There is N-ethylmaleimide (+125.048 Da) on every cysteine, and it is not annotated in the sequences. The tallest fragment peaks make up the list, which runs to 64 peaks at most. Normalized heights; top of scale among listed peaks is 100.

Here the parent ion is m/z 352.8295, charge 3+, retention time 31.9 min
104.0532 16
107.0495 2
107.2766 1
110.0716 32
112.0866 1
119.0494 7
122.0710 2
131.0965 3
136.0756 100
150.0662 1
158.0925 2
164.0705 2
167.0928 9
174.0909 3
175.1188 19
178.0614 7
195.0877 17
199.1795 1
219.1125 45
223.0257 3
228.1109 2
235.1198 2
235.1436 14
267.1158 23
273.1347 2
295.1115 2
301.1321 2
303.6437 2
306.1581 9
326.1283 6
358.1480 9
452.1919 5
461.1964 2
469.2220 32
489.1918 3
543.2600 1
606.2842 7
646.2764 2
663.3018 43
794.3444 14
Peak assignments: 104.05 is imm M | 110.07 is imm H | 112.09 is imm R-NH3 | 136.08 is imm Y | 158.09 is y1-NH3 | 167.09 is internal GH-CO | 175.12 is y1 | 195.09 is internal GH | 235.14 is a2 | 267.12 is internal YM-CO | 295.11 is internal YM | 303.64 is y4++ | 306.16 is y2 | 326.13 is internal MGH | 358.15 is internal GHY | 452.19 is y3-NH3 | 469.22 is y3 | 489.19 is internal YMGH | 606.28 is y4 | 646.28 is y5-NH3 | 663.30 is y5 | 794.34 is y6
Potential peptides: {"VYMGHYMR": "high, 99%"}
Modified residues: none
Theoretical neutral mass: 1055.4681 Da
Precursor error: -1.3 ppm
Intensity explained: 81%
Backbone bonds with an ion: 6 of 7
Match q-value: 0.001
Taxon: Escherichia coli
Peptide ends: one end was not made by the enzyme

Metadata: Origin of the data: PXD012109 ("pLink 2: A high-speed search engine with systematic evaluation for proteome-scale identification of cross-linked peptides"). Taxon: Escherichia coli. The sample: material: periplasmic proteins; medium: M9 medium; mixed: unlabeled and 15N-labeled cells; fraction: 7. The peptides come from proteins digested with trypsin. Peptides were fragmented with HCD and the spectra were recorded on Q Exactive.